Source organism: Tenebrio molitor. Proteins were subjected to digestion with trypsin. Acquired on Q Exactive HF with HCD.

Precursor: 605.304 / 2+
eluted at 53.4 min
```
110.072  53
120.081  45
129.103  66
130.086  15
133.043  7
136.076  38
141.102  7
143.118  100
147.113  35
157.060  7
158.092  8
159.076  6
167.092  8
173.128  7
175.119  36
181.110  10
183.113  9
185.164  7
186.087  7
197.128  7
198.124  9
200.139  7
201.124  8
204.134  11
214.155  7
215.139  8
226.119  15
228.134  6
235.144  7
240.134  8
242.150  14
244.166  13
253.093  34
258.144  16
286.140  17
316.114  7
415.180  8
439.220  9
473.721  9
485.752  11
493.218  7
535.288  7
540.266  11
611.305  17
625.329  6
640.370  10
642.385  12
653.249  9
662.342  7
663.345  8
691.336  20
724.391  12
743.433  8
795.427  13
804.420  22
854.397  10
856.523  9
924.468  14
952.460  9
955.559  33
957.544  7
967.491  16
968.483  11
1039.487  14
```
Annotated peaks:
129.103 y1-H2O
130.086 y1-NH3
136.076 Imm-Y
143.118 a1
147.113 y1
258.144 a2
286.140 b2
316.114 internal DEA
415.180 b3
439.220 y3
540.266 y4
611.305 y5
724.391 y6
795.427 y7
924.468 y8
1039.487 y9
Assignment: [Carbamidomethyl]-LDEAIATYEK - strong
Formula: C53H84N12O20 | Theoretical neutral mass: 1208.5925 Da | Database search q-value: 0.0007 | Protein's organism: Tenebrio molitor